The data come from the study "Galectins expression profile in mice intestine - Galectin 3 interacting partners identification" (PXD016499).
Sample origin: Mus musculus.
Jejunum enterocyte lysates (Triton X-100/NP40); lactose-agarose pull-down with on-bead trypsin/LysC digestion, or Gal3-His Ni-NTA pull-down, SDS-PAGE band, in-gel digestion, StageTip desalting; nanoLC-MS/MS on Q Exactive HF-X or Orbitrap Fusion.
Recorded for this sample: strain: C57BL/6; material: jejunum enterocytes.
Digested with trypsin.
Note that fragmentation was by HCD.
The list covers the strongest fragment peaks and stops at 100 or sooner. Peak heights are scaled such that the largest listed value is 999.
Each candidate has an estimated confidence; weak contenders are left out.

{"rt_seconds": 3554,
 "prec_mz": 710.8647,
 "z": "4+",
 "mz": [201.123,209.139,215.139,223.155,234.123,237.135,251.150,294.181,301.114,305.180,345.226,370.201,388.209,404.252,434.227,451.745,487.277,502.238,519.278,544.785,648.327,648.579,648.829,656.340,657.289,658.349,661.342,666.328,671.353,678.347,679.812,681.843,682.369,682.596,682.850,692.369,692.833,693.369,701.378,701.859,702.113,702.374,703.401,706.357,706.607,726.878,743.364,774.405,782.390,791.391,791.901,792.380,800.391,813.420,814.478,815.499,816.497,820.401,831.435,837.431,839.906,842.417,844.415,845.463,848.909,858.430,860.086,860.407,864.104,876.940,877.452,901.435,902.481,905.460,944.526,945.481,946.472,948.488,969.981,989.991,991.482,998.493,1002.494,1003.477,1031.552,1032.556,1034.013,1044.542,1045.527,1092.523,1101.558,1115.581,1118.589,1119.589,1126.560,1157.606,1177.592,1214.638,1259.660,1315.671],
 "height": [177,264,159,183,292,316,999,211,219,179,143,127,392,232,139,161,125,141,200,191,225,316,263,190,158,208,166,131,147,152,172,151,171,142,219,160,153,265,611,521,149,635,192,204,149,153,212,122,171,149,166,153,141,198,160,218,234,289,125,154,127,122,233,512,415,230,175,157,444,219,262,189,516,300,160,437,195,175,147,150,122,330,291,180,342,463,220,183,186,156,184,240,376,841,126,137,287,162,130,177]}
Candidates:
1) LHHVSSLAWLDEH(cam)TLVTTSHDASVK (0.40)
2) LHHVSSLAWLDEHTLVTTSH(cam)DASVK (0.10)
3) LHHVSSLAWLDE(cam)HTLVTTSHDASVK (0.05)
The peaks do not settle the modification site.
Measured neutral mass: 2839.430 Da
Peak assignments (top candidate): 404.252 [y4]; 519.278 [y5]; 656.340 [y6]; 743.364 [y7]; 844.415 [y8]; 945.481 [y9]; 1044.542 [y10]; 1157.606 [y11]; 726.878 [y13++]; 791.391 [y14++]; 848.909 [y15++]; 905.460 [y16++]; 998.493 [y17++]; 1034.013 [y18++]; 1177.592 [y21++]; 864.104 [y23+++]; 648.327 [y23++++]; 682.596 [y24++++]; 251.150 [b2]; 388.209 [b3]; 487.277 [b4]; 661.342 [b6]; 845.463 [b8]; 1031.552 [b9]; 1259.660 [b11]; 791.901 [b13++]; 842.417 [b14++]; 948.488 [b16++]; 782.390 [y14-H2O++]; 839.906 [y15-H2O++]; 370.201 [b3-H2O]; 223.155 [a2]; 706.357 [parent-H2O++++]; 706.607 [parent-NH3++++]; 648.579 [y23++++ isotope]; 648.829 [y23++++ 2nd isotope]; 682.850 [y24++++ isotope]